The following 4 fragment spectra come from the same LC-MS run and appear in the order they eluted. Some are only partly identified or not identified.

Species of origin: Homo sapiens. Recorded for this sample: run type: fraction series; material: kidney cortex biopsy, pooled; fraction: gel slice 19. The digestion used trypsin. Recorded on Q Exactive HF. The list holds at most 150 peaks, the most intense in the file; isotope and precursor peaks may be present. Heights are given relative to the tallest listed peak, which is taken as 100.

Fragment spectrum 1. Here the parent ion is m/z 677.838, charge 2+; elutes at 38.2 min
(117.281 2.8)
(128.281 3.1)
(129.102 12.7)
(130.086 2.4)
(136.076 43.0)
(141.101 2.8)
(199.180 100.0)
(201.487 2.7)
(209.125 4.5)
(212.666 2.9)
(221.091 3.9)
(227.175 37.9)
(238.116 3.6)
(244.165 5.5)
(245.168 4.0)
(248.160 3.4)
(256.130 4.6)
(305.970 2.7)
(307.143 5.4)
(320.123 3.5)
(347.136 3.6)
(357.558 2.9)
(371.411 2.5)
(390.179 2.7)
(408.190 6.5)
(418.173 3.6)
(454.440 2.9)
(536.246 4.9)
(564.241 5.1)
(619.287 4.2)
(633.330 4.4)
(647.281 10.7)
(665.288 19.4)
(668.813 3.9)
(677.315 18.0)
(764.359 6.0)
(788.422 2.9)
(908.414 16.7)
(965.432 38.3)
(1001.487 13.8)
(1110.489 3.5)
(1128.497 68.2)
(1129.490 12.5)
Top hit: IIYGGSVT[+27.9949]GATC[+57.0215]K
Estimated confidence: very likely, 85%
Intensity explained: 75% | Bonds covered: 8 of 12 | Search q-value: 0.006
Ions assigned:
129.102	y_1-H2O
130.086	y_1-NH3
136.076	immonium Y
199.180	a_2
221.091	int(YG)
227.175	b_2
307.143	y_2
390.179	y_3-H2O
408.190	y_3
536.246	y_5
647.281	y_6-H2O
665.288	y_6
764.359	y_7
908.414	y_9
965.432	y_10
1110.489	y_11-H2O
1128.497	y_11

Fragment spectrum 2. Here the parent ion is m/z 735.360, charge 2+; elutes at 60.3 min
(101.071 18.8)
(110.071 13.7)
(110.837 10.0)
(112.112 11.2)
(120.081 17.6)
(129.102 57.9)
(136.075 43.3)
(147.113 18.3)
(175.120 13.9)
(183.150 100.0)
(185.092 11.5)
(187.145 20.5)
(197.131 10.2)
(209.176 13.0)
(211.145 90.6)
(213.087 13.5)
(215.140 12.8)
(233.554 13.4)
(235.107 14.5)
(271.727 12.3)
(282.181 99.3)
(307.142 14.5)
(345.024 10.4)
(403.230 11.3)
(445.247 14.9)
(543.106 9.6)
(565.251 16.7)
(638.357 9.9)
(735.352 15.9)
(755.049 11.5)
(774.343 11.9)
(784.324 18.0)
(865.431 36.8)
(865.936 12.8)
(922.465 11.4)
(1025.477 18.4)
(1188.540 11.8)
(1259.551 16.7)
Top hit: [+26.0157]-IAAYLQSDQFC[+57.0215]K
Estimated confidence: very likely, 85%
Intensity explained: 67% | Bonds covered: 6 of 11 | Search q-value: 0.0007
Ions assigned:
101.071	immonium Q
112.112	a_1
120.081	immonium F
129.102	y_1-H2O
136.075	immonium Y
147.113	y_1
183.150	a_2
211.145	b_2
235.107	int(AY)
282.181	b_3
307.142	y_2
445.247	b_4
565.251	y_4-NH3
784.324	y_6
1025.477	y_8
1188.540	y_9
1259.551	y_10

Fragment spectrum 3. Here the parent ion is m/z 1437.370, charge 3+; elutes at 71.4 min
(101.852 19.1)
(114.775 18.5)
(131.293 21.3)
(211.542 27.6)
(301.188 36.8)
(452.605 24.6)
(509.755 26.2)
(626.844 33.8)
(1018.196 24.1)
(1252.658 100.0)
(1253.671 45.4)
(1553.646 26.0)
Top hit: VRSPVSGILFNNEM[+15.9949]DDFSSPSITNEFGVPPSPANFIQPGK as its M+2 isotope
Estimated confidence: long shot, 35%
Other candidates: VRSPVSGILFNNEM[+15.9949]DDFSSPSITN[+0.9840]EFGVPPSPANFIQPGK as its M+1 isotope - long shot, 10%; VRSPVSGILFNN[+0.9840]EM[+15.9949]DDFSSPSITNEFGVPPSPANFIQPGK as its M+1 isotope - long shot, 10%; VRSPVSGILFN[+0.9840]NEM[+15.9949]DDFSSPSITNEFGVPPSPANFIQPGK as its M+1 isotope - long shot, 10%
The extra dalton could be deamidation or an isotope peak.
Ions assigned (first sequence):
301.188	y_3
626.844	y_12++
1252.658	y_12
1253.671	y_12 13C

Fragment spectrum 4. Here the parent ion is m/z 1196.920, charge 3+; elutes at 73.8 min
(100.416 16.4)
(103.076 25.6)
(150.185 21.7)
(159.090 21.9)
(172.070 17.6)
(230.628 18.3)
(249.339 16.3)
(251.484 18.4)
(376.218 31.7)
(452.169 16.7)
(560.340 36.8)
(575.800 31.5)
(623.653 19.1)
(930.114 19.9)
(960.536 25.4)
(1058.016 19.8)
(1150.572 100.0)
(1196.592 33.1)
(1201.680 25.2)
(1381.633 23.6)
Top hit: GNFVSPVKNQGAC[+57.0215]GSC[+57.0215]WTFSTTGALESAIAIATGK as its M+1 isotope
Estimated confidence: toss-up, 55%
Ions assigned:
159.090	immonium W
172.070	b_2
376.218	y_4
560.340	y_6
960.536	y_10
1201.680	y_13